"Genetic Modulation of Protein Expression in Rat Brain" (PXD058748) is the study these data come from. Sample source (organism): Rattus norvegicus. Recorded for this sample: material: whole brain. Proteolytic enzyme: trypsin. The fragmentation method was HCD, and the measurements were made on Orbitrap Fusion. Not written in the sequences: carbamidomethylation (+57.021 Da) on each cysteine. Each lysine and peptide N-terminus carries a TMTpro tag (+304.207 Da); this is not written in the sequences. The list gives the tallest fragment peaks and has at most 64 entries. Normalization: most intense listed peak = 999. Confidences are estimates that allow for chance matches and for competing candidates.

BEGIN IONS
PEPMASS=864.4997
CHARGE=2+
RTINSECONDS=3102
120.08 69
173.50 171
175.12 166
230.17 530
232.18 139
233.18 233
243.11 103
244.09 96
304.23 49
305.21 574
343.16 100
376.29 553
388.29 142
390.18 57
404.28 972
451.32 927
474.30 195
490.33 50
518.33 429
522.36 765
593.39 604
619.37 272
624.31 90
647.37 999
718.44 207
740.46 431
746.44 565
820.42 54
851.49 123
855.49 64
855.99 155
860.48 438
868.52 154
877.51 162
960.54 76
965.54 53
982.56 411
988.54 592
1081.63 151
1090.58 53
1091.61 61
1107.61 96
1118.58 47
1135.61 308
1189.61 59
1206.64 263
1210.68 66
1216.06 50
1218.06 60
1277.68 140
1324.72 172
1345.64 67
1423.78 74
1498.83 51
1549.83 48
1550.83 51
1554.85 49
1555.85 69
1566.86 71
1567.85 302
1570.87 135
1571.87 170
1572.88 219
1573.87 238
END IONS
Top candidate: VNEVNQFAAK
Conf.: very strong, 99%
PTMs: only the fixed ones | Chemical formula: C65[13C]14H128N16[15N]4O22 | Calculated mass: 1726.9863 Da | Share of listed intensity explained: 75% | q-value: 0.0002 | Measured neutral mass: 1726.985 Da | Order not shown by the fragments: none
Labelled peaks: b3 647.37, b1 404.28, y1 451.32, y2 522.36, y3 593.39, b6 988.54, whole tag 305.21, b4 746.44, a1 376.29, b5 860.48, y4 740.46, b2 518.33, y6 982.56, b7 1135.61, a3 619.37, b8 1206.64, a4 718.44, y9 1324.72, p-NH3^2 855.99, y5 868.52, y7 1081.63, b9 1277.68, y5-NH3 851.49, int NQ 243.11, int NEV 343.16, int NE 244.09, a7 1107.61, a6 960.54, imm(F) 120.08, y8 1210.68, p-H2O^2 855.49, b8-NH3 1189.61, int NQF 390.18, y6-NH3 965.54, a2 490.33, b7-NH3 1118.58